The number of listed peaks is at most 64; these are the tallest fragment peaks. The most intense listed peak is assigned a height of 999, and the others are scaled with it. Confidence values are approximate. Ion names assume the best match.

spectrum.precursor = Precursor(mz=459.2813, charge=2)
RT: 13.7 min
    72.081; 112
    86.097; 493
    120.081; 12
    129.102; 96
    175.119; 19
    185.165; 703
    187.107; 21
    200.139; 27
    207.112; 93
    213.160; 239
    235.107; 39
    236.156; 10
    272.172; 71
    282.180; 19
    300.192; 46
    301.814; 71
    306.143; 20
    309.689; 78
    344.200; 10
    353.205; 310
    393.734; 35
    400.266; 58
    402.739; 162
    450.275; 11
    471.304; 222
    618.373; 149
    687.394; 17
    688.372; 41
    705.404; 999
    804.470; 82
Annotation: 175.12 -> y1 | 272.17 -> y2 | 400.27 -> y3 | 471.30 -> y4 | 236.16 -> y4^2+ | 618.37 -> y5 | 309.69 -> y5^2+ | 705.40 -> y6 | 353.21 -> y6^2+ | 804.47 -> y7 | 402.74 -> y7^2+ | 213.16 -> b2 | 300.19 -> b3 | 687.39 -> y6-H2O | 688.37 -> y6-NH3 | 344.20 -> y6-H2O^2+ | 393.73 -> y7-H2O^2+ | 282.18 -> b3-H2O | 185.17 -> a2 | 450.28 -> parent-H2O^2+ | 187.11 -> VS internal | 200.14 -> AK internal | 207.11 -> SF-CO internal | 235.11 -> SF internal | 306.14 -> SFA internal | 72.08 -> Imm-V | 86.10 -> Imm-L/I | 120.08 -> Imm-F
Best match: IVSFAKPR
Confidence: 99%
Other possibilities: none in contention
Modified residues: none | Calculated monoisotopic mass: 916.5494 Da | Precursor error: -1.5 ppm | Bonds covered: 7 of 7 | Organism: Sordaria macrospora | Neutral mass: 916.548 Da | Order not fixed by the main ion series: none

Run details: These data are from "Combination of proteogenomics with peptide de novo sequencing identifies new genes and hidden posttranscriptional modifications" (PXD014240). Origin (species): Sordaria macrospora. Sample details: strain: R19027 (wild type); genotype: wild type; genome: PRJNA391581; material: mycelium; time: 7 days; medium: BMM liquid medium; method: trypsin digestion, pH 8. Digestion protease: trypsin.